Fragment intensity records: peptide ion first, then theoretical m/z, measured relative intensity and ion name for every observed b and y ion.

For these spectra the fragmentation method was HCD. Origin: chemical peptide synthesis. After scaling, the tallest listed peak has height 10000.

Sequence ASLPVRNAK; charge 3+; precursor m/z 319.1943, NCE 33
mass_to_charge=147.1128 int=1000 label=y1; mass_to_charge=159.0764 int=800 label=b2; mass_to_charge=218.1499 int=200 label=y2; mass_to_charge=294.1848 int=200 label=y5^2; mass_to_charge=332.1928 int=500 label=y3; mass_to_charge=342.7112 int=6699 label=y6^2; mass_to_charge=399.2532 int=200 label=y7^2; mass_to_charge=468.2816 int=300 label=b5; mass_to_charge=488.2939 int=1899 label=y4; mass_to_charge=587.3624 int=3799 label=y5;
mass_to_charge=684.4152 int=10000 label=y6

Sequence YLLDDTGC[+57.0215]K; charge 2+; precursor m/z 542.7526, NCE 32
mass_to_charge=147.1128 int=300 label=y1; mass_to_charge=277.1547 int=3501 label=b2; mass_to_charge=307.1435 int=900 label=y2; mass_to_charge=364.1649 int=1200 label=y3; mass_to_charge=390.2387 int=100 label=b3; mass_to_charge=461.2209 int=100 label=y8^2; mass_to_charge=465.2126 int=2100 label=y4; mass_to_charge=580.2396 int=1899 label=y5; mass_to_charge=695.2665 int=3999 label=y6; mass_to_charge=808.3505 int=10000 label=y7;
mass_to_charge=921.4346 int=1801 label=y8

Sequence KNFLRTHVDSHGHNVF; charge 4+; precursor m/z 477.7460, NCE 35
mass_to_charge=166.0863 int=10000 label=y1; mass_to_charge=243.1452 int=400 label=b2; mass_to_charge=265.1547 int=900 label=y2; mass_to_charge=371.2051 int=700 label=b9^3; mass_to_charge=379.1976 int=300 label=y3; mass_to_charge=390.2136 int=200 label=b3; mass_to_charge=399.1881 int=400 label=y7^2; mass_to_charge=445.9021 int=200 label=b11^3; mass_to_charge=449.2563 int=1700 label=b7^2; mass_to_charge=464.9092 int=600 label=b12^3;
mass_to_charge=498.7905 int=800 label=b8^2; mass_to_charge=506.9235 int=200 label=y13^3; mass_to_charge=510.5955 int=4199 label=b13^3; mass_to_charge=548.6099 int=7900 label=b14^3; mass_to_charge=556.3040 int=2600 label=b9^2; mass_to_charge=573.2780 int=300 label=y5; mass_to_charge=581.6326 int=500 label=b15^3; mass_to_charge=599.8200 int=400 label=b10^2; mass_to_charge=668.3495 int=800 label=b11^2; mass_to_charge=696.8602 int=3501 label=b12^2;
mass_to_charge=710.3369 int=200 label=y6; mass_to_charge=759.8817 int=300 label=y13^2; mass_to_charge=765.3896 int=700 label=b13^2; mass_to_charge=822.4111 int=300 label=b14^2; mass_to_charge=897.5054 int=200 label=b7; mass_to_charge=1111.6007 int=200 label=b9

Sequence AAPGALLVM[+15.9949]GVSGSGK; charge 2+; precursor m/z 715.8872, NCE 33
mass_to_charge=143.0815 int=300 label=b2; mass_to_charge=147.1128 int=300 label=y1; mass_to_charge=204.1343 int=700 label=y2; mass_to_charge=240.1343 int=100 label=b3; mass_to_charge=291.1663 int=400 label=y3; mass_to_charge=297.1557 int=800 label=b4; mass_to_charge=348.1878 int=900 label=y4; mass_to_charge=368.1928 int=900 label=b5; mass_to_charge=419.2104 int=100 label=y9^2; mass_to_charge=435.2198 int=2300 label=y5;
mass_to_charge=475.7524 int=100 label=y10^2; mass_to_charge=481.2769 int=800 label=b6; mass_to_charge=534.2882 int=400 label=y6; mass_to_charge=591.3097 int=2500 label=y7; mass_to_charge=594.3610 int=400 label=b7; mass_to_charge=644.8501 int=10000 label=y14^2; mass_to_charge=680.3687 int=300 label=y15^2; mass_to_charge=693.4294 int=200 label=b8; mass_to_charge=738.3451 int=2900 label=y8; mass_to_charge=837.4135 int=4099 label=y9;
mass_to_charge=950.4976 int=3301 label=y10; mass_to_charge=1063.5817 int=1500 label=y11; mass_to_charge=1134.6188 int=600 label=y12; mass_to_charge=1191.6401 int=1100 label=y13; mass_to_charge=1288.6930 int=400 label=y14

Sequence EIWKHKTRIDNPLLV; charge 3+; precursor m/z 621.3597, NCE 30
mass_to_charge=118.0863 int=1200 label=y1; mass_to_charge=231.1703 int=2500 label=y2; mass_to_charge=243.1339 int=200 label=b2; mass_to_charge=429.2133 int=200 label=b3; mass_to_charge=557.3082 int=100 label=b4; mass_to_charge=654.3646 int=300 label=b10^2; mass_to_charge=711.3860 int=10000 label=b11^2; mass_to_charge=759.9124 int=1000 label=b12^2; mass_to_charge=816.4545 int=7002 label=b13^2; mass_to_charge=872.9965 int=2000 label=b14^2

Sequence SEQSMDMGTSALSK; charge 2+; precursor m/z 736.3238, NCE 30
mass_to_charge=147.1128 int=1400 label=y1; mass_to_charge=217.0819 int=5801 label=b2; mass_to_charge=234.1448 int=4199 label=y2; mass_to_charge=345.1405 int=3401 label=b3; mass_to_charge=347.2289 int=2100 label=y3; mass_to_charge=418.2660 int=1600 label=y4; mass_to_charge=432.1725 int=2400 label=b4; mass_to_charge=505.2980 int=2600 label=y5; mass_to_charge=563.2130 int=900 label=b5; mass_to_charge=606.3457 int=1600 label=y6;
mass_to_charge=628.2865 int=900 label=y12^2; mass_to_charge=663.3672 int=8799 label=y7; mass_to_charge=678.2399 int=800 label=b6; mass_to_charge=794.4077 int=6001 label=y8; mass_to_charge=809.2804 int=200 label=b7; mass_to_charge=909.4346 int=10000 label=y9; mass_to_charge=1040.4751 int=5801 label=y10; mass_to_charge=1127.5071 int=10000 label=y11; mass_to_charge=1255.5657 int=1700 label=y12